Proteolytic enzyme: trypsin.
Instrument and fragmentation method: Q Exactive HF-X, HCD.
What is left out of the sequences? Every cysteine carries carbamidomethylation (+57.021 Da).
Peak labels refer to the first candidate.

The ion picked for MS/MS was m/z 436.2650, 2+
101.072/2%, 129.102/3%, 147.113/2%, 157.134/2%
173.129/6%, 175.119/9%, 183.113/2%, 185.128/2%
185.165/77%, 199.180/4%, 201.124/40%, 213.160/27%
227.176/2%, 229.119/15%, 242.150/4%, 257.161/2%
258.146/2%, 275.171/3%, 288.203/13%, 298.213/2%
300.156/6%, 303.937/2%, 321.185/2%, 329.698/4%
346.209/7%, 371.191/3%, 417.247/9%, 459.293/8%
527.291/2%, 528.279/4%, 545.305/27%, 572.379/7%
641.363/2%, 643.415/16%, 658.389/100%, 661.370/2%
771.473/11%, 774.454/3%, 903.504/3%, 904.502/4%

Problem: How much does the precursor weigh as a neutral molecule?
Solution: In daltons, 870.515, from (m/z − 1.00728) × 2.

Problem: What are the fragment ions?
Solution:
- Imm-Q, 101.072
- y(1)-18, 129.102
- y(1), 147.113
- a(2), 201.124
- b(2), 229.119
- y(2)-18, 257.161
- y(2)-17, 258.146
- y(2), 275.171
- int. LAI, 298.213
- b(3), 300.156
- y(3), 346.209
- y(4), 459.293
- y(5), 572.379
- y(6), 643.415

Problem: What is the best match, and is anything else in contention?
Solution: {"DLAIIAQK": 0.99}
Probably co-isolated: VILQELR, charge 2, m/z 435.77; its peaks: y(1) 175.119, b(2) 213.160, y(2) 288.203, y(3) 417.247, y(4) 545.305, y(5) 658.389, y(6) 771.473